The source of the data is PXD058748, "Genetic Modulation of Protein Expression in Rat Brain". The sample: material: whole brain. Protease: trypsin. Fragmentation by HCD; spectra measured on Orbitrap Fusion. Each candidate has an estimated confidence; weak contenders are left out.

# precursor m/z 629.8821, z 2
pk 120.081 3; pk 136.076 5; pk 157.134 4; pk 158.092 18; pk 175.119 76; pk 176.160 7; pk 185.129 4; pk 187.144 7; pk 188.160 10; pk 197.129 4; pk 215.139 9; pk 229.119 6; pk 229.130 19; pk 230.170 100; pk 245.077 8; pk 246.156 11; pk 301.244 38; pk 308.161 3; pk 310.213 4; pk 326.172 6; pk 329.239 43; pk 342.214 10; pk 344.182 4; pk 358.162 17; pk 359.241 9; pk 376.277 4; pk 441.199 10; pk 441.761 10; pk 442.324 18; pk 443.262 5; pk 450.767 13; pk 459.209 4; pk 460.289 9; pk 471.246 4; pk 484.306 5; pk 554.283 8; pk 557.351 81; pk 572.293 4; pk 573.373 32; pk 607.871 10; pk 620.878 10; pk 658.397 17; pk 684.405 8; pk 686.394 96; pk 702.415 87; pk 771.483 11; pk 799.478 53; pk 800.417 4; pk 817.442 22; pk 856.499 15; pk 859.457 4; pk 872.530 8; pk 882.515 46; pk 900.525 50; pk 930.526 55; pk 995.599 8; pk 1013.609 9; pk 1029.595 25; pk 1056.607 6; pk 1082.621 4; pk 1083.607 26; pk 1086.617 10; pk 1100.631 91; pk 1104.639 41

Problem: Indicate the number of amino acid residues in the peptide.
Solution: 9 amino acid residues.

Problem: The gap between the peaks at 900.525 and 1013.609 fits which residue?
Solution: They sit 113.084 apart, and that matches leucine or isoleucine (L/I) (residue mass 113.084).

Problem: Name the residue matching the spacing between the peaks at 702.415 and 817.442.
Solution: The match is aspartate (D): gap 115.027, residue mass 115.027.

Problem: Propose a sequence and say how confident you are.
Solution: (tmt)-VLDELTLAR
Certainty: firm

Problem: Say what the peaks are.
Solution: 175.12 (y1), 246.16 (y2), 359.24 (y3), 460.29 (y4), 573.37 (y5), 702.42 (y6), 817.44 (y7), 930.53 (y8), 329.24 (b1), 442.32 (b2), 557.35 (b3), 686.39 (b4), 799.48 (b5), 900.53 (b6), 1013.61 (b7), 158.09 (y1-NH3), 229.13 (y2-NH3), 342.21 (y3-NH3), 443.26 (y4-NH3), 684.41 (y6-H2O), 800.42 (y7-NH3), 882.52 (b6-H2O), 995.60 (b7-H2O), 301.24 (a1), 658.40 (a4), 771.48 (a5), 872.53 (a6), 620.88 (precursor-H2O²⁺), 157.13 (LA-CO internal), 185.13 (LA internal), 187.14 (LT-CO internal), 197.13 (LT-H2O internal), 215.14 (LT internal), 229.12 (LD internal), 245.08 (DE internal), 326.17 (ELT-H2O internal), 344.18 (ELT internal), 358.16 (LDE internal), 459.21 (DELT internal), 471.25 (LDEL internal), 230.17 (tag ion)

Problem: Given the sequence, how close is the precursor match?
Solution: m/z (calc) = 629.8820; error = +0.1 ppm.

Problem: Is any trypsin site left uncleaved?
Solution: None.

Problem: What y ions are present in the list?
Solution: y1, y2, y3, y4, y5, y6, y7 and y8.

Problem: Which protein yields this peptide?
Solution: Keratin, type I cytoskeletal 14 (Krt14, Q6IFV1), residues 231 to 239; number of other genes with the same peptide: 10.